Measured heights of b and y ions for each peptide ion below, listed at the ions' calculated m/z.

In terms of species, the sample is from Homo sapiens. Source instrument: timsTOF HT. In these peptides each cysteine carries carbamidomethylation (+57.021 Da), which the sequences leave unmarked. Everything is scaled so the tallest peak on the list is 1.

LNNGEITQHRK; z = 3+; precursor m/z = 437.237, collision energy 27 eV
```
1. mz[284.669] = 0.166 "y4^2"
2. mz[303.214] = 0.124 "y2"
3. mz[335.193] = 0.214 "y5^2"
4. mz[342.177] = 0.067 "b3"
5. mz[391.735] = 0.183 "y6^2"
6. mz[440.273] = 0.330 "y3"
7. mz[456.257] = 0.087 "y7^2"
8. mz[484.767] = 0.098 "y8^2"
9. mz[528.241] = 0.105 "b5"
10. mz[541.789] = 0.281 "y9^2"
11. mz[568.331] = 0.235 "y4"
12. mz[582.299] = 0.177 "b10^2"
13. mz[598.810] = 0.279 "y10^2"
14. mz[669.379] = 1.000 "y5"
15. mz[782.463] = 0.429 "y6"
16. mz[911.506] = 0.241 "y7"
17. mz[968.527] = 0.060 "y8"
18. mz[1082.570] = 0.047 "y9"
```

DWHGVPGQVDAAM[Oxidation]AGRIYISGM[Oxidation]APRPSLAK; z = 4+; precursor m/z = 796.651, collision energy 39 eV
```
1. mz[439.172] = 0.538 "b3"
2. mz[496.194] = 0.735 "b4"
3. mz[522.287] = 0.348 "y10^2"
4. mz[581.767] = 0.606 "b11^2"
5. mz[595.262] = 0.886 "b5"
6. mz[622.345] = 0.265 "y12^2"
7. mz[768.473] = 0.379 "y7"
8. mz[877.395] = 0.364 "b8"
9. mz[889.426] = 1.000 "b17^2"
10. mz[976.016] = 0.568 "y18^2"
11. mz[1047.053] = 0.235 "y20^2"
12. mz[1130.599] = 0.212 "y11"
13. mz[1154.101] = 0.318 "y22^2"
14. mz[1246.641] = 0.394 "y24^2"
```

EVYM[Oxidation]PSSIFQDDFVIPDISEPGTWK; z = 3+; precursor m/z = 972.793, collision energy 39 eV
```
1. mz[539.217] = 0.618 "b4"
2. mz[565.280] = 0.482 "y10^2"
3. mz[588.314] = 0.729 "y5"
4. mz[717.357] = 0.457 "y6"
5. mz[723.302] = 0.543 "b6"
6. mz[810.334] = 0.432 "b7"
7. mz[923.418] = 0.802 "b8"
8. mz[997.481] = 1.000 "y17^2"
9. mz[1032.500] = 0.802 "y9"
10. mz[1129.552] = 0.519 "y10"
11. mz[1198.545] = 0.741 "b10"
12. mz[1313.572] = 0.445 "b11"
13. mz[1428.599] = 0.778 "b12"
```

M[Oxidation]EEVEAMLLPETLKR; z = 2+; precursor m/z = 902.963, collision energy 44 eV
```
1. mz[277.085] = 0.250 "b2"
2. mz[303.214] = 0.231 "y2"
3. mz[406.128] = 0.777 "b3"
4. mz[416.298] = 0.600 "y3"
5. mz[505.196] = 0.773 "b4"
6. mz[517.346] = 0.223 "y4"
7. mz[634.239] = 0.469 "b5"
8. mz[646.388] = 0.231 "y5"
9. mz[705.276] = 0.673 "b6"
10. mz[743.441] = 1.000 "y6"
11. mz[836.316] = 0.358 "b7"
12. mz[856.525] = 0.485 "y7"
13. mz[949.401] = 0.519 "b8"
14. mz[969.609] = 0.473 "y8"
15. mz[1062.485] = 0.188 "b9"
16. mz[1100.650] = 0.396 "y9"
17. mz[1171.687] = 0.450 "y10"
18. mz[1300.729] = 0.273 "y11"
19. mz[1399.798] = 0.150 "y12"
20. mz[1502.712] = 0.108 "b13"
21. mz[1528.840] = 0.127 "y13"
```

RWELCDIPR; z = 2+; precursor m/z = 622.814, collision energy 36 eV
```
1. mz[272.172] = 0.349 "y2"
2. mz[385.256] = 1.000 "y3"
3. mz[472.230] = 0.279 "b3"
4. mz[500.283] = 0.178 "y4"
5. mz[585.314] = 0.550 "b4"
6. mz[660.313] = 0.597 "y5"
7. mz[773.397] = 0.302 "y6"
8. mz[860.372] = 0.550 "b6"
9. mz[902.440] = 0.248 "y7"
10. mz[973.456] = 0.566 "b7"
11. mz[1088.519] = 0.388 "y8"
```

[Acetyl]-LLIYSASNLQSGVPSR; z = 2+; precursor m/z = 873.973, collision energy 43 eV
```
1. mz[359.204] = 1.000 "y3"
2. mz[382.270] = 0.646 "b3"
3. mz[458.272] = 0.629 "y4"
4. mz[515.294] = 0.595 "y5"
5. mz[602.326] = 0.491 "y6"
6. mz[1044.543] = 0.448 "y10"
7. mz[1388.742] = 0.543 "b13"
```

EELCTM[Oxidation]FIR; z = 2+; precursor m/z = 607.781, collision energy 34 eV
```
1. mz[435.271] = 1.000 "y3"
2. mz[582.307] = 0.317 "y4"
3. mz[683.354] = 0.525 "y5"
4. mz[843.385] = 0.762 "y6"
5. mz[956.469] = 0.664 "y7"
```

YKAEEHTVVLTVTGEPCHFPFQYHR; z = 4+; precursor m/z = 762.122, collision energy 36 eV
```
1. mz[292.166] = 0.604 "b2"
2. mz[312.178] = 0.415 "y2"
3. mz[363.203] = 0.409 "b3"
4. mz[424.214] = 0.547 "y6^2"
5. mz[430.201] = 0.302 "b7^2"
6. mz[475.241] = 0.340 "y3"
7. mz[479.735] = 0.610 "b8^2"
8. mz[492.245] = 0.490 "b4"
9. mz[529.269] = 0.409 "b9^2"
10. mz[566.278] = 0.459 "y8^2"
11. mz[585.811] = 0.327 "b10^2"
12. mz[603.300] = 0.340 "y4"
13. mz[636.335] = 0.893 "b11^2"
14. mz[646.293] = 0.623 "y9^2"
15. mz[694.819] = 0.453 "y10^2"
16. mz[736.393] = 1.000 "b13^2"
17. mz[750.368] = 0.314 "y5"
18. mz[758.347] = 0.365 "b6"
19. mz[759.341] = 0.579 "y11^2"
20. mz[787.852] = 0.648 "y12^2"
21. mz[838.375] = 0.572 "y13^2"
22. mz[847.421] = 0.623 "y6"
23. mz[859.394] = 0.283 "b7"
24. mz[877.952] = 0.164 "b16^2"
25. mz[887.910] = 0.522 "y14^2"
26. mz[938.433] = 0.924 "y15^2"
27. mz[994.489] = 0.321 "y7"
28. mz[994.975] = 0.333 "y16^2"
29. mz[1044.510] = 0.327 "y17^2"
30. mz[1057.531] = 0.484 "b9"
31. mz[1094.044] = 0.302 "y18^2"
32. mz[1131.548] = 0.352 "y8"
33. mz[1170.615] = 0.289 "b10"
34. mz[1271.663] = 0.251 "b11"
35. mz[1291.579] = 0.233 "y9"
36. mz[1388.632] = 0.283 "y10"
```